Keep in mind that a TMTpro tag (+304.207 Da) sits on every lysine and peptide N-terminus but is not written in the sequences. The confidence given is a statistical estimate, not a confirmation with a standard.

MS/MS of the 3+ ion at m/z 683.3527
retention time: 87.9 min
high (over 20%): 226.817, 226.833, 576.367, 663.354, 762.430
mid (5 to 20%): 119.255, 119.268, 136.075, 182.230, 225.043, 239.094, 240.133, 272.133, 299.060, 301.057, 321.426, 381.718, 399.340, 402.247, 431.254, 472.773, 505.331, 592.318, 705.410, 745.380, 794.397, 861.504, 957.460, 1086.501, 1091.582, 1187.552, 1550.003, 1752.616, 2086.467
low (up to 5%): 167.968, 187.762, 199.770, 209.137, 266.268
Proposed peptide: TVAEGVTEYMAW[+3.9949]LNR - probable
Modifications: oxidation to kynurenine on W12
Theoretical neutral mass: 2047.0369 Da
Error: -0.3 ppm
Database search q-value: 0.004
Order taken from the database: T1-V2, L13-R15
Peak labels: {"762.430": "b5", "663.354": "y5", "576.367": "b3", "794.397": "y6", "957.460": "y7", "705.410": "b4", "1086.501": "y8", "1187.552": "y9", "505.331": "b2", "861.504": "b6", "592.318": "y4", "1091.582": "b8", "136.075": "Imm-Y", "272.133": "y2-NH3", "402.247": "y3"}

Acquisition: The protein sample was treated with trypsin for digestion. Instrument: Orbitrap Fusion Lumos.